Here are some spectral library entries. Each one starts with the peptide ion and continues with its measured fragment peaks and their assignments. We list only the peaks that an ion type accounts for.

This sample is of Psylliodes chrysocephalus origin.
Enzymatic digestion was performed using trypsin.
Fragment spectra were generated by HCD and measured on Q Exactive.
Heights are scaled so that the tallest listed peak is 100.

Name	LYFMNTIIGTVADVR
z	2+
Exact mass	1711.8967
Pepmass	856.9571
m/e	relative abundance	label
120.081	35	imm(F)
136.076	46	imm(Y)
175.119	14	y1
249.160	51	a2
274.187	87	y2
277.154	81	b2
393.157	13	int(FMN)
424.224	40	b3
494.205	16	int(FMNT)
660.373	11	y6
717.390	86	y7
830.474	100	y8
943.558	41	y9
1044.606	30	y10
1158.649	42	y11
1289.687	24	y12
1436.755	18	y13
$$$$
Conf.: 99%

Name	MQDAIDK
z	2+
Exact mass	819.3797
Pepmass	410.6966
m/e	relative abundance	label
84.081	10	imm(K-NH3)
86.097	29	imm(L/I)
104.053	100	imm(M)
129.102	26	y1-H2O
130.086	9	y1-NH3
147.113	26	y1
243.080	6	b2-NH3
260.106	11	b2
262.140	28	y2
561.288	27	y5
672.325	9	y6-NH3
689.341	8	y6
$$$$
Conf.: 95%

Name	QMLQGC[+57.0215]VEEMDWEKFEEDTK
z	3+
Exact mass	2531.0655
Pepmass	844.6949
m/e	relative abundance	label
230.150	12	y2-H2O
232.111	41	a2
242.096	19	b2-H2O
242.150	28	int(LQ)
248.160	100	y2
260.107	46	b2
356.163	28	b3-NH3
363.187	15	y3
373.190	41	b3
483.239	14	b4-H2O
484.227	12	b4-NH3
492.230	17	y4
541.241	14	b5-NH3
606.283	14	y9++
621.270	19	y5
768.341	30	y6
793.839	15	y12++
838.692	64	prec-H2O+++
858.358	29	y13++
896.437	29	y7
907.892	23	y14++
987.912	15	y15++
1016.419	84	y16++
1025.481	19	y8
1071.443	12	y17-H2O++
1071.938	48	y17-NH3++
1080.454	19	y17++
1133.965	16	b18-H2O++
1134.453	17	b18-NH3++
1136.996	27	y18++
1211.552	21	y9
1303.521	15	b11-H2O
1326.585	22	y10
1457.631	18	y11
$$$$
Conf.: 99%

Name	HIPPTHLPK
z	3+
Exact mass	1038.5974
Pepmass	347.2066
m/e	relative abundance	label
84.081	39	imm(K-NH3)
86.097	64	imm(L/I)
110.071	100	imm(H)
129.102	47	y1-H2O
130.086	18	y1-NH3
147.112	33	y1
223.155	86	a2
226.154	10	y2-H2O
244.166	38	y2
247.656	8	y4++
251.149	63	b2
278.149	7	int(PPT-H2O)
296.161	17	int(PPT)
333.179	9	b6-H2O++
341.205	9	prec-H2O+++
342.184	26	b6++
357.249	8	y3
386.225	7	y7-H2O++
395.232	50	y7++
398.725	9	b7++
528.293	6	b5-H2O
546.301	10	b5
692.400	17	y6
$$$$
Conf.: 99%

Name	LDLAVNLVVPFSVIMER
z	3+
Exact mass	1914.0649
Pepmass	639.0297
m/e	relative abundance	label
175.119	12	y1
185.165	5	int(LV-CO)
201.124	9	a2
213.160	4	int(LV)
214.119	4	int(VN)
217.134	23	int(PF-CO)
228.135	7	int(NL)
229.118	15	b2
245.129	15	int(PF)
314.149	6	int(PFS-H2O)
327.202	12	int(VNL)
332.160	7	int(PFS)
342.201	9	b3
398.238	6	int(LAVN)
399.226	5	int(DLAV)
435.201	11	y3
480.750	7	y8-H2O++
489.757	36	y8++
512.308	7	b5
548.286	23	y4
609.322	9	b6-NH3
626.352	22	b6
647.359	11	y5
722.412	12	b7-NH3
734.386	39	y6
739.437	27	b7
821.474	6	b8-NH3
838.507	9	b8
881.455	22	y7
960.493	5	y8-H2O
978.508	100	y8
1077.575	16	y9
$$$$
Conf.: 99%